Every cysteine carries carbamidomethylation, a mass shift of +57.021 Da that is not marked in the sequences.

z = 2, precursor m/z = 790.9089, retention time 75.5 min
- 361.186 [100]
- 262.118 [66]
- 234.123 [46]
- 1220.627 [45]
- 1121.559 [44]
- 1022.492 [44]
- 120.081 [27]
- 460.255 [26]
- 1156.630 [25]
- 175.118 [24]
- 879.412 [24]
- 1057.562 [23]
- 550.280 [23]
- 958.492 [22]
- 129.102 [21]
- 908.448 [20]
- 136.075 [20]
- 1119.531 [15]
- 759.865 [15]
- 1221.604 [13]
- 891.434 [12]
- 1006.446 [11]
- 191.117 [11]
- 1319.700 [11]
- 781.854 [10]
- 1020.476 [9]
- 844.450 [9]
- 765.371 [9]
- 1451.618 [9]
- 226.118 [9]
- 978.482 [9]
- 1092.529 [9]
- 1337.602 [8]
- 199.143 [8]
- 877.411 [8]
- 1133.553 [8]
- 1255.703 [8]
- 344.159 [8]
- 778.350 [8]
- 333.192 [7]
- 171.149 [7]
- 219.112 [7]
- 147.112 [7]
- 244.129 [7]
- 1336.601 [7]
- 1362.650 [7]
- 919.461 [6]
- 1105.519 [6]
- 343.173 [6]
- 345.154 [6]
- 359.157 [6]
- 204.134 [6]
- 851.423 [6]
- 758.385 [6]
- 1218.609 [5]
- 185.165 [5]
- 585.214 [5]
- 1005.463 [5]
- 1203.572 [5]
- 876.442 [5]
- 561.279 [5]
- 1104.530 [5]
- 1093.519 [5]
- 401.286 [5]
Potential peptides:
  NFVVVNGSM[Oxidation]SELIR 99%
Molecular formula: C68H113N19O22S | Theoretical neutral mass: 1579.8028 Da | Error: +0.3 ppm | Matched intensity: 62% | Backbone bonds with an ion: 8 of 13 | Order not fixed by the main ion series: N1-F2, S8-E11
What each peak is: y1 at 175.118, y3 at 401.286, y7 at 851.423, y8 at 908.448, y9 at 1022.492, y10 at 1121.559, y10++ at 561.279, y11 at 1220.627, y12 at 1319.700, b2 at 262.118, b3 at 361.186, b4 at 460.255, y8-CH4SO at 844.450, y9-CH4SO at 958.492, y9-NH3 at 1005.463, y10-CH4SO at 1057.562, y10-NH3 at 1104.530, y11-CH4SO at 1156.630, y12-CH4SO at 1255.703, b3-H2O at 343.173, b3-NH3 at 344.159, a2 at 234.123, a3 at 333.192, int. VV-CO at 171.149, int. VV at 199.143, imm F at 120.081

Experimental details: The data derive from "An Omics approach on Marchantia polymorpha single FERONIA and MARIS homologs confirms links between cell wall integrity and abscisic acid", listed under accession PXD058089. Organism(s): Marchantia polymorpha. Recorded for this sample: run type: fraction series; material: thallus with rhizoids; pooled conditions: Tak-1, Tak-2, Mpfer-1, Mpmri-1; extract: strong cation exchange fractionation; fraction: SCX fraction 8. Proteolysis: trypsin. Run on Q Exactive Plus, fragmented with HCD.